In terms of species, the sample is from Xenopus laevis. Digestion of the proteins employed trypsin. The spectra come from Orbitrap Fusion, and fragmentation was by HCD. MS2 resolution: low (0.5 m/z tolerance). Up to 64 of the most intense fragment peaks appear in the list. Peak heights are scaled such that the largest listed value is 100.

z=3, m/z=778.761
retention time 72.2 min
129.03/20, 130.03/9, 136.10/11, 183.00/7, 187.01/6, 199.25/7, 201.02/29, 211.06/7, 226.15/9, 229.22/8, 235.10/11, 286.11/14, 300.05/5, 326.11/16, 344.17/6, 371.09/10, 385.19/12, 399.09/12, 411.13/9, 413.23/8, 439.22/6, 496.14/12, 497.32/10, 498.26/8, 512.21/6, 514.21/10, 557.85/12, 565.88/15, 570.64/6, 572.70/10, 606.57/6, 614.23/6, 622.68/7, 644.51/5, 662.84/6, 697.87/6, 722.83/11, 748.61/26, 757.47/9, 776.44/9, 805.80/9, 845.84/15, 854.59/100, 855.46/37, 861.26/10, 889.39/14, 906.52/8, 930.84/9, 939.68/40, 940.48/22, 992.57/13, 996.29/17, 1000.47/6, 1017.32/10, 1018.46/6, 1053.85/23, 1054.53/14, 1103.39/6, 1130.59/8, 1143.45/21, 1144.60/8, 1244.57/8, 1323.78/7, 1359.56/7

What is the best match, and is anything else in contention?
EVDIGIPDSTGRLEILQIHTK, 99%

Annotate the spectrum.
385.19 y3 +HTK | 748.61 y13^2+ | 805.80 y14^2+ +D | 854.59 y15^2+ +P | 939.68 y17^2+ +GI | 996.29 y18^2+ +I | 1053.85 y19^2+ +D | 1103.39 y20^2+ +V | 229.22 b2 +EV | 344.17 b3 +D | 129.03 y1-H2O | 211.06 b2-H2O | 326.11 b3-H2O | 439.22 b4-H2O | 496.14 b5-H2O | 201.02 a2 | 514.21 b5 or b10^2+

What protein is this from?
Transitional endoplasmic reticulum ATPase (vcp, P23787), residues 366 to 386; it is shared, with other genes numbering 3.

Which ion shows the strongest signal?
The peak at m/z 854.59 comes from y15^2+, that is, the last 15 residues (PDSTGRLEILQIHTK), charge 2+.

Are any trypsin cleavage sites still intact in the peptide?
1, after R12.